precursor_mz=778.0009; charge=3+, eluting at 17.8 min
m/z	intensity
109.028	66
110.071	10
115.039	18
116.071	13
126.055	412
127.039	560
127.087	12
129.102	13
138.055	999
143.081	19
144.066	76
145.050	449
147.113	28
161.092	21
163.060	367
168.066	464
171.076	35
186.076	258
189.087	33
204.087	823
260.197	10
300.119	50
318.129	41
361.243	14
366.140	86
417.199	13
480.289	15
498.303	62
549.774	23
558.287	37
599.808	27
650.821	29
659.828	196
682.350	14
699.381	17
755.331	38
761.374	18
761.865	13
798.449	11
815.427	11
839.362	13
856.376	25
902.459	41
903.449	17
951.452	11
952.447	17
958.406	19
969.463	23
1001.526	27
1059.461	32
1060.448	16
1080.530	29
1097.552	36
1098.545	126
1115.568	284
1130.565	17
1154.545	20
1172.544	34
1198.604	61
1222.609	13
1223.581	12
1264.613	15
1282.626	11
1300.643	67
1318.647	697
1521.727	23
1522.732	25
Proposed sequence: STEVSN[Glycan:HexNAc2Hex5]HTLK [fairly confident]
Modified residues: an N-glycan of composition HexNAc2Hex5 on N6
Molecular formula: C92H154N16O53
Theoretical neutral mass: 2330.9847 Da
Error: -1.6 ppm
Matched intensity: 63%
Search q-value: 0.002
Source protein: Angiotensin-converting enzyme (Ace, P09470)
Location: 695-704
Residues the ladder does not order: S1-T2, S5-N6
Marked peaks:
m/z 138.055: HexNAc fragment
m/z 204.087: HexNAc
m/z 1318.647: Y1
m/z 168.066: HexNAc-2H2O
m/z 1115.568: Y0
m/z 186.076: HexNAc-H2O
m/z 659.828: Y1^2
m/z 366.140: HexHexNAc
m/z 144.066: HexNAc fragment
m/z 498.303: y4
m/z 300.119: b3-H2O
m/z 318.129: b3
m/z 755.331: b7
m/z 558.287: Y0^2
m/z 171.076: b2-H2O
m/z 189.087: b2
m/z 147.113: y1
m/z 856.376: b8
m/z 1522.732: Y2+i
m/z 969.463: b9
m/z 1521.727: Y2
m/z 161.092: a2
m/z 761.374: Y2^2
m/z 699.381: y6
m/z 952.447: b9-NH3
m/z 480.289: y4-H2O
m/z 682.350: y6-NH3
m/z 361.243: y3
m/z 129.102: y1-H2O
m/z 417.199: b4
m/z 839.362: b8-NH3
m/z 951.452: b9-H2O
m/z 798.449: y7
m/z 110.071: immonium H
m/z 260.197: y2

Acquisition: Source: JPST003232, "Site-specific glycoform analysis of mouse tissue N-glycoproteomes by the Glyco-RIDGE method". Material from Mus musculus was analysed. The sample: material: testis. The digest was prepared with trypsin. Tandem mass spectra were obtained on LTQ Orbitrap Velos.